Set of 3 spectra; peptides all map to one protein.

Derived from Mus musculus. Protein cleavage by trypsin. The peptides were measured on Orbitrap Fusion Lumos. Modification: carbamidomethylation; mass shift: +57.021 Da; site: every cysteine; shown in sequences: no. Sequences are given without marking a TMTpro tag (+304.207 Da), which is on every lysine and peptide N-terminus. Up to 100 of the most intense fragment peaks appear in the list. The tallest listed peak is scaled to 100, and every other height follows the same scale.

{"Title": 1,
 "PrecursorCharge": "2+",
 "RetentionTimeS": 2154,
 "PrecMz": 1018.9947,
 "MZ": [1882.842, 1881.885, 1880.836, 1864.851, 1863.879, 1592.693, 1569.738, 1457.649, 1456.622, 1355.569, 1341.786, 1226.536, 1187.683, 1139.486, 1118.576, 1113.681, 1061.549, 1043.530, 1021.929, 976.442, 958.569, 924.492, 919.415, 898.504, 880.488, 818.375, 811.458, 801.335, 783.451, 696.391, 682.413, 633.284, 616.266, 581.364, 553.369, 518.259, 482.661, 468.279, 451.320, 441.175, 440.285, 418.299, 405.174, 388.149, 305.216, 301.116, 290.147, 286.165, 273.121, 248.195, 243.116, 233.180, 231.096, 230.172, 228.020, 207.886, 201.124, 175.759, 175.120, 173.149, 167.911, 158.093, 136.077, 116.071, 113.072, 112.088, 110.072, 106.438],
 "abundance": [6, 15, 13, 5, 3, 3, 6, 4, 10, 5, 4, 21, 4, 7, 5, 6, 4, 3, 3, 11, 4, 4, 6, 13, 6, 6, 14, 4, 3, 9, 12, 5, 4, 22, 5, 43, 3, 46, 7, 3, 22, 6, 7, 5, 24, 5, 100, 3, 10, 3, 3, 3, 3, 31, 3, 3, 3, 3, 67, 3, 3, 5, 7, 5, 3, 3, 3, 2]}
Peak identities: y1 175.12; y2 290.15; y3 405.17; y4 518.26; y5 633.28; y7 818.38; y8 919.42; y9 976.44; y11 1226.54; y12 1355.57; y13 1456.62; b1 468.28; b2 581.36; b3 682.41; b4 811.46; b6 1061.55; b7 1118.58; y1-NH3 158.09; y2-NH3 273.12; y3-NH3 388.15; y5-NH3 616.27; y7-NH3 801.34; b6-H2O 1043.53; a1 440.29; a2 553.37; int(GQD) 301.12; immonium R-NH3 112.09; immonium Y 136.08; whole tag 305.22
Suggested sequence: YLTESYGTGQDIDDR
Confidence: 0.99

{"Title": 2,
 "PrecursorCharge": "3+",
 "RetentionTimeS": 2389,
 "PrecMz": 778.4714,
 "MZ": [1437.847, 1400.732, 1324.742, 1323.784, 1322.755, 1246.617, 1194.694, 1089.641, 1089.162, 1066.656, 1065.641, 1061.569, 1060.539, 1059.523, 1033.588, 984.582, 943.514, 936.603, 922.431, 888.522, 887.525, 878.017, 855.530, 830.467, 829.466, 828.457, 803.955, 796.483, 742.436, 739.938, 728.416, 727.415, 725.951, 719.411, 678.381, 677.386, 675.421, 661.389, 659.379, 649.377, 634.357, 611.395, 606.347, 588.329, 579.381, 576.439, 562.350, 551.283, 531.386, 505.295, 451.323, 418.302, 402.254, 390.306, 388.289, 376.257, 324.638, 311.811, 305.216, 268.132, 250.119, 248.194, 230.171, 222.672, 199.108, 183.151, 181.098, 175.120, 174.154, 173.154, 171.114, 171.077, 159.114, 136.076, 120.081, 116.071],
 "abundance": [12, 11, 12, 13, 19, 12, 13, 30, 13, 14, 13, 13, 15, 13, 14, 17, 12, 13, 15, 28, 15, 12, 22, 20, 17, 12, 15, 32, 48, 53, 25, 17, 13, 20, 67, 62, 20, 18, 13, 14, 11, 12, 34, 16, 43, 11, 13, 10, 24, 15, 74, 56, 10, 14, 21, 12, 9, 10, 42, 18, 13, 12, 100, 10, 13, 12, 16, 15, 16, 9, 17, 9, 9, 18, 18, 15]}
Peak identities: y1 451.32; y2 579.38; y3 742.44; y4 855.53; y5 984.58; b1 418.30; b2 531.39; b5²⁺ 611.40; b6²⁺ 675.42; b7²⁺ 739.94; b8²⁺ 796.48; b9²⁺ 878.02; y2-NH3 562.35; a1 390.31; immonium Y 136.08; whole tag 305.22
Suggested sequence: ILKEEQELYQK
Confidence: 0.99
Another precursor seems to contribute: AETAPLPTSVDDTPEVLNR (3+), giving y1 175.12; b2 505.30; b3 606.35; b4 677.39; y6 727.42; y7 828.46; b6 887.53

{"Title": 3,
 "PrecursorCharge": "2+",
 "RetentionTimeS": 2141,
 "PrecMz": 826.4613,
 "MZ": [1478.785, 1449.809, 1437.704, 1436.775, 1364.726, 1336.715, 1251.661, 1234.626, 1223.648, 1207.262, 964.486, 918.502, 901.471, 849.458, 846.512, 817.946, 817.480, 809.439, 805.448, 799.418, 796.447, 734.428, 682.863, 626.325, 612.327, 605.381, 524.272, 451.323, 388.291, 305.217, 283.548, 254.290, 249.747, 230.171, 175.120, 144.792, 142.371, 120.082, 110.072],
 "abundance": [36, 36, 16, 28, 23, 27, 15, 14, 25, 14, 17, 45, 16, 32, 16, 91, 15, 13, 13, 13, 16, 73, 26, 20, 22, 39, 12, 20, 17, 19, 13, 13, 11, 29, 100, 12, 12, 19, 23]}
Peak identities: y1 175.12; y5 605.38; y6 734.43; y7 849.46; y8 964.49; b5 918.50; b6²⁺ 524.27; b8 1251.66; b8²⁺ 626.33; b9 1364.73; b9²⁺ 682.86; b5-NH3 901.47; b8-NH3 1234.63; a8 1223.65; prec-NH3²⁺ 817.95; immonium F 120.08; whole tag 305.22
Suggested sequence: NLRDDEGFIIR
Confidence: 0.99

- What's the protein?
  Unconventional myosin-VI (Myo6, Q64331).

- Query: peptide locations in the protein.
  YLTESYGTGQDIDDR (167-181), ILKEEQELYQK (488-498), NLRDDEGFIIR (570-580).

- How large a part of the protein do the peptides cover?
  covered=37; length=1262 residues; coverage=3%